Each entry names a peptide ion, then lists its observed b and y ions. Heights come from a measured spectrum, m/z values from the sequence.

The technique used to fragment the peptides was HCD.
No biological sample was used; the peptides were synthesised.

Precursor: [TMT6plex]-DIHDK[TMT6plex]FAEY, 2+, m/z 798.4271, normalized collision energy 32
productMz=707.890 | int=999 | assignment=b8^2 / productMz=710.367 | int=979 | assignment=b4 / productMz=886.487 | int=809 | assignment=y5 / productMz=643.369 | int=609 | assignment=b7^2 / productMz=345.197 | int=589 | assignment=b1 / productMz=607.850 | int=539 | assignment=b6^2 / productMz=1138.573 | int=400 | assignment=y7 / productMz=1251.657 | int=340 | assignment=y8
productMz=534.316 | int=330 | assignment=b5^2 / productMz=1001.514 | int=320 | assignment=y6 / productMz=458.281 | int=310 | assignment=b2 / productMz=595.340 | int=260 | assignment=b3 / productMz=626.332 | int=70 | assignment=y8^2 / productMz=182.081 | int=30 | assignment=y1 / productMz=569.790 | int=30 | assignment=y7^2

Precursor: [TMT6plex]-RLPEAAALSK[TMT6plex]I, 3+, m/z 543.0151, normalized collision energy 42
productMz=576.392 | int=999 | assignment=y3 / productMz=434.266 | int=619 | assignment=b6^2 / productMz=363.229 | int=559 | assignment=b4^2 / productMz=469.785 | int=509 | assignment=b7^2 / productMz=398.748 | int=350 | assignment=b5^2 / productMz=689.476 | int=340 | assignment=y4 / productMz=489.360 | int=290 | assignment=y2 / productMz=760.513 | int=230 | assignment=y5
productMz=526.327 | int=180 | assignment=b8^2 / productMz=938.562 | int=170 | assignment=b7 / productMz=193.639 | int=160 | assignment=b1^2 / productMz=386.271 | int=160 | assignment=b1 / productMz=725.451 | int=150 | assignment=b4 / productMz=867.525 | int=140 | assignment=b6 / productMz=796.488 | int=120 | assignment=b5 / productMz=831.550 | int=90 | assignment=y6
productMz=569.843 | int=70 | assignment=b9^2 / productMz=132.102 | int=50 | assignment=y1 / productMz=902.587 | int=50 | assignment=y7 / productMz=1051.646 | int=50 | assignment=b8 / productMz=298.708 | int=40 | assignment=b3^2 / productMz=1138.678 | int=40 | assignment=b9 / productMz=250.181 | int=30 | assignment=b2^2 / productMz=1128.683 | int=30 | assignment=y9
productMz=245.184 | int=10 | assignment=y2^2

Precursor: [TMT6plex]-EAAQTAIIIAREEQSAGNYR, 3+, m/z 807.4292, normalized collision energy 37
productMz=175.119 | int=999 | assignment=y1 / productMz=359.213 | int=889 | assignment=b1 / productMz=914.514 | int=889 | assignment=b7 / productMz=1031.537 | int=639 | assignment=y19^2 / productMz=629.346 | int=559 | assignment=b4 / productMz=430.250 | int=509 | assignment=b2 / productMz=501.287 | int=509 | assignment=b3 / productMz=795.374 | int=509 | assignment=y7
productMz=1053.460 | int=440 | assignment=y9 / productMz=730.393 | int=410 | assignment=b5 / productMz=1042.053 | int=410 | assignment=b18^2 / productMz=338.182 | int=370 | assignment=y2 / productMz=813.457 | int=370 | assignment=b13^2 / productMz=924.417 | int=370 | assignment=y8 / productMz=996.019 | int=360 | assignment=y18^2 / productMz=667.316 | int=300 | assignment=y6
productMz=896.471 | int=290 | assignment=y16^2 / productMz=1027.599 | int=280 | assignment=b8 / productMz=921.002 | int=250 | assignment=b15^2 / productMz=956.521 | int=250 | assignment=b16^2 / productMz=1123.584 | int=230 | assignment=b19^2 / productMz=684.414 | int=220 | assignment=b11^2 / productMz=960.500 | int=220 | assignment=y17^2 / productMz=877.486 | int=210 | assignment=b14^2
productMz=985.031 | int=210 | assignment=b17^2 / productMz=845.947 | int=200 | assignment=y15^2 / productMz=748.935 | int=180 | assignment=b12^2 / productMz=580.284 | int=170 | assignment=y5 / productMz=509.247 | int=140 | assignment=y4 / productMz=697.345 | int=130 | assignment=y12^2 / productMz=810.429 | int=100 | assignment=y14^2 / productMz=605.284 | int=80 | assignment=y10^2
productMz=753.887 | int=80 | assignment=y13^2 / productMz=1140.683 | int=80 | assignment=b9 / productMz=452.225 | int=50 | assignment=y3 / productMz=640.803 | int=50 | assignment=y11^2

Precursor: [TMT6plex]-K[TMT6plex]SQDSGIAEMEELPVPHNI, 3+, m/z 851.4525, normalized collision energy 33
productMz=882.448 | int=999 | assignment=b12^2 / productMz=480.257 | int=569 | assignment=y4 / productMz=938.990 | int=549 | assignment=b13^2 / productMz=817.927 | int=380 | assignment=b11^2 / productMz=687.885 | int=320 | assignment=b9^2 / productMz=753.405 | int=190 | assignment=b10^2 / productMz=459.276 | int=180 | assignment=b4^2 / productMz=587.845 | int=150 | assignment=b7^2
productMz=623.364 | int=140 | assignment=b8^2 / productMz=1037.051 | int=140 | assignment=b15^2 / productMz=383.204 | int=110 | assignment=y3 / productMz=531.303 | int=100 | assignment=b6^2 / productMz=676.378 | int=80 | assignment=y6 / productMz=987.516 | int=80 | assignment=b14^2 / productMz=917.546 | int=40 | assignment=b4 / productMz=502.792 | int=30 | assignment=b5^2
productMz=1174.683 | int=30 | assignment=b7 / productMz=246.145 | int=20 | assignment=y2 / productMz=587.428 | int=20 | assignment=b1 / productMz=789.462 | int=20 | assignment=y7 / productMz=1061.599 | int=20 | assignment=b6 / productMz=1374.763 | int=20 | assignment=b9 / productMz=401.763 | int=10 | assignment=b3^2 / productMz=579.325 | int=10 | assignment=y5
productMz=1245.720 | int=10 | assignment=b8 / productMz=1378.667 | int=10 | assignment=y12

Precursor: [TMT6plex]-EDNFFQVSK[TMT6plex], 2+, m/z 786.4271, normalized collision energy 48
productMz=474.240 | int=999 | assignment=b2 / productMz=588.283 | int=549 | assignment=b3 / productMz=359.213 | int=400 | assignment=b1 / productMz=463.308 | int=320 | assignment=y2 / productMz=735.351 | int=260 | assignment=b4 / productMz=376.276 | int=220 | assignment=y1 / productMz=562.376 | int=160 | assignment=y3 / productMz=882.419 | int=130 | assignment=b5
productMz=1010.478 | int=80 | assignment=b6 / productMz=690.435 | int=40 | assignment=y4 / productMz=984.572 | int=10 | assignment=y6

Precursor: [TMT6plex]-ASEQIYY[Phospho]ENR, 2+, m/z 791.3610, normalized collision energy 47
productMz=645.341 | int=999 | assignment=b4 / productMz=175.119 | int=709 | assignment=y1 / productMz=517.282 | int=669 | assignment=b3 / productMz=289.162 | int=559 | assignment=y2 / productMz=301.207 | int=480 | assignment=b1 / productMz=388.239 | int=300 | assignment=b2 / productMz=758.425 | int=300 | assignment=b5 / productMz=418.204 | int=80 | assignment=y3
productMz=921.488 | int=80 | assignment=b6 / productMz=824.297 | int=60 | assignment=y5 / productMz=661.234 | int=50 | assignment=y4 / productMz=937.382 | int=30 | assignment=y6 / productMz=1281.515 | int=20 | assignment=y9

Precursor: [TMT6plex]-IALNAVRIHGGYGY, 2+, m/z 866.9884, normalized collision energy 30
productMz=343.254 | int=999 | assignment=b1 / productMz=414.291 | int=579 | assignment=b2 / productMz=609.388 | int=460 | assignment=b9^2 / productMz=527.375 | int=370 | assignment=b3 / productMz=653.268 | int=330 | assignment=y6 / productMz=1390.723 | int=330 | assignment=y13 / productMz=747.941 | int=290 | assignment=b12^2 / productMz=776.451 | int=280 | assignment=b13^2
productMz=666.409 | int=230 | assignment=b11^2 / productMz=1206.601 | int=220 | assignment=y11 / productMz=641.418 | int=210 | assignment=b4 / productMz=712.456 | int=200 | assignment=b5 / productMz=1319.686 | int=170 | assignment=y12 / productMz=484.316 | int=160 | assignment=b7^2 / productMz=811.524 | int=160 | assignment=b6 / productMz=637.898 | int=140 | assignment=b10^2
productMz=1092.558 | int=140 | assignment=y10 / productMz=922.453 | int=110 | assignment=y8 / productMz=967.625 | int=110 | assignment=b7 / productMz=1021.521 | int=110 | assignment=y9 / productMz=766.352 | int=100 | assignment=y7 / productMz=1080.709 | int=60 | assignment=b8 / productMz=239.103 | int=40 | assignment=y2 / productMz=402.166 | int=30 | assignment=y3
productMz=516.209 | int=30 | assignment=y5

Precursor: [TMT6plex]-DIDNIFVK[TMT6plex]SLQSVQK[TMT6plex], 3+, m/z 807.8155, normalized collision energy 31
productMz=802.477 | int=999 | assignment=b10^2 / productMz=925.069 | int=545 | assignment=y12^2 / productMz=573.308 | int=454 | assignment=b3 / productMz=702.419 | int=363 | assignment=b8^2 / productMz=866.506 | int=363 | assignment=b11^2 / productMz=376.276 | int=272 | assignment=y1 / productMz=504.334 | int=272 | assignment=y2 / productMz=690.435 | int=272 | assignment=y4
productMz=745.935 | int=272 | assignment=b9^2 / productMz=818.493 | int=272 | assignment=y5 / productMz=345.197 | int=182 | assignment=b1 / productMz=688.437 | int=182 | assignment=y8^2 / productMz=800.435 | int=182 | assignment=b5 / productMz=811.506 | int=182 | assignment=y10^2 / productMz=910.022 | int=182 | assignment=b12^2 / productMz=959.556 | int=182 | assignment=b13^2
productMz=982.583 | int=182 | assignment=y13^2 / productMz=1018.609 | int=182 | assignment=y7 / productMz=1023.585 | int=182 | assignment=b14^2 / productMz=1039.125 | int=182 | assignment=y14^2 / productMz=603.403 | int=91 | assignment=y3 / productMz=687.351 | int=91 | assignment=b4 / productMz=737.971 | int=91 | assignment=y9^2 / productMz=931.577 | int=91 | assignment=y6
productMz=947.504 | int=91 | assignment=b6 / productMz=1046.572 | int=91 | assignment=b7

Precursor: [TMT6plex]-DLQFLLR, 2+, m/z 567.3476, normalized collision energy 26
productMz=175.119 | int=999 | assignment=y1 / productMz=846.492 | int=549 | assignment=b5 / productMz=959.576 | int=460 | assignment=b6 / productMz=733.408 | int=430 | assignment=b4 / productMz=345.197 | int=380 | assignment=b1 / productMz=789.498 | int=300 | assignment=y6 / productMz=586.340 | int=270 | assignment=b3 / productMz=458.281 | int=100 | assignment=b2
productMz=288.203 | int=70 | assignment=y2 / productMz=676.414 | int=70 | assignment=y5 / productMz=548.355 | int=50 | assignment=y4 / productMz=401.287 | int=30 | assignment=y3

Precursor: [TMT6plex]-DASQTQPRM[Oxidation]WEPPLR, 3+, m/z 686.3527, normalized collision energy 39
productMz=482.309 | int=999 | assignment=y4 / productMz=175.119 | int=609 | assignment=y1 / productMz=631.325 | int=210 | assignment=b4 / productMz=345.197 | int=200 | assignment=b1 / productMz=503.266 | int=150 | assignment=b3 / productMz=557.296 | int=130 | assignment=b8^2 / productMz=860.431 | int=130 | assignment=b6 / productMz=416.234 | int=110 | assignment=b2
productMz=732.373 | int=110 | assignment=b5 / productMz=788.375 | int=60 | assignment=b11^2 / productMz=385.256 | int=50 | assignment=y3 / productMz=797.430 | int=50 | assignment=y6 / productMz=611.351 | int=40 | assignment=y5 / productMz=723.854 | int=30 | assignment=b10^2 / productMz=241.658 | int=20 | assignment=y4^2 / productMz=288.203 | int=20 | assignment=y2
productMz=599.313 | int=20 | assignment=y9^2 / productMz=630.814 | int=20 | assignment=b9^2

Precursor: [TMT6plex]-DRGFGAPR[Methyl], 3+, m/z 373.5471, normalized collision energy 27
productMz=414.246 | int=999 | assignment=y4 / productMz=417.227 | int=879 | assignment=b6^2 / productMz=387.722 | int=589 | assignment=y7^2 / productMz=286.187 | int=430 | assignment=y2 / productMz=251.153 | int=390 | assignment=b2^2 / productMz=309.672 | int=390 | assignment=y6^2 / productMz=345.197 | int=310 | assignment=b1 / productMz=189.135 | int=230 | assignment=y1
productMz=381.708 | int=210 | assignment=b5^2 / productMz=618.336 | int=170 | assignment=y6 / productMz=357.224 | int=120 | assignment=y3 / productMz=561.314 | int=120 | assignment=y5 / productMz=353.198 | int=70 | assignment=b4^2 / productMz=465.753 | int=70 | assignment=b7^2 / productMz=179.116 | int=60 | assignment=y3^2 / productMz=279.664 | int=60 | assignment=b3^2
productMz=281.161 | int=60 | assignment=y5^2 / productMz=143.597 | int=50 | assignment=y2^2 / productMz=833.447 | int=50 | assignment=b6

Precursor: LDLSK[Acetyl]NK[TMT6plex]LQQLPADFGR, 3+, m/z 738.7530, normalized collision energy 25
productMz=662.326 | int=999 | assignment=y6 / productMz=903.468 | int=340 | assignment=y8 / productMz=808.460 | int=330 | assignment=y12^2 / productMz=720.425 | int=310 | assignment=b10^2 / productMz=776.967 | int=280 | assignment=b11^2 / productMz=775.410 | int=260 | assignment=y7 / productMz=535.824 | int=220 | assignment=b7^2 / productMz=937.028 | int=220 | assignment=y14^2
productMz=1031.527 | int=220 | assignment=y9 / productMz=592.366 | int=210 | assignment=b8^2 / productMz=656.395 | int=210 | assignment=b9^2 / productMz=893.512 | int=180 | assignment=y13^2 / productMz=751.438 | int=160 | assignment=y11^2 / productMz=1144.611 | int=140 | assignment=y10 / productMz=379.209 | int=110 | assignment=y3 / productMz=331.666 | int=90 | assignment=y6^2
productMz=993.570 | int=80 | assignment=y15^2 / productMz=1070.641 | int=60 | assignment=b7 / productMz=229.118 | int=50 | assignment=b2 / productMz=1183.725 | int=50 | assignment=b8